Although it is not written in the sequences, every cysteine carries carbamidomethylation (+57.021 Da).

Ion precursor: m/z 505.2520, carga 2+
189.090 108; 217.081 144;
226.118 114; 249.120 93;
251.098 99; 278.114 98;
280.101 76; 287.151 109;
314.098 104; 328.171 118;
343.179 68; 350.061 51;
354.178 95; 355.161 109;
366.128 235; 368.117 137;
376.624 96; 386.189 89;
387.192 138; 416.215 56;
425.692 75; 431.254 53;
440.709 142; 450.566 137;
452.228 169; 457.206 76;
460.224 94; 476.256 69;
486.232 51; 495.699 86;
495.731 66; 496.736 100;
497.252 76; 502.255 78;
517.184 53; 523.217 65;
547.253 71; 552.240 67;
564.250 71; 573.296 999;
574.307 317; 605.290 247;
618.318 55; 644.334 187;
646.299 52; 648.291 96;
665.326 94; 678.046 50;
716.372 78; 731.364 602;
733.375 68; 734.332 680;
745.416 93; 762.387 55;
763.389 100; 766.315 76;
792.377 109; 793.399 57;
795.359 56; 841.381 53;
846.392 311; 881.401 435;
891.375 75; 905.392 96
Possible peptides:
1. KFEEATER	very likely
Modifications: none
Molecular formula: C43H68N12O16
Theoretical neutral mass: 1008.4876 Da
Precursor mass error: +1.8 ppm
Cleavages seen: 4 of 7
Source protein: Protein translocase subunit SecD (secD, A3DDV9)
Taxon: Acetivibrio thermocellus
Neutral mass: 1008.489 Da
Stretches of unproven order: T6-R8
Ion assignments: 387.192 (y3-H2O) | 476.256 (y4) | 496.736 (precursor-NH3^2+) | 605.290 (b5) | 734.332 (y6) | 881.401 (y7)

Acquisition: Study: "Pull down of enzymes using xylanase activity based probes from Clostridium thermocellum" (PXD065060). The sample was sourced from Acetivibrio thermocellus DSM 2360. The sample: strain: DSM 2360; material: secretome; medium: MTC medium with cellobiose. Protease: trypsin. Acquisition instrument: timsTOF HT.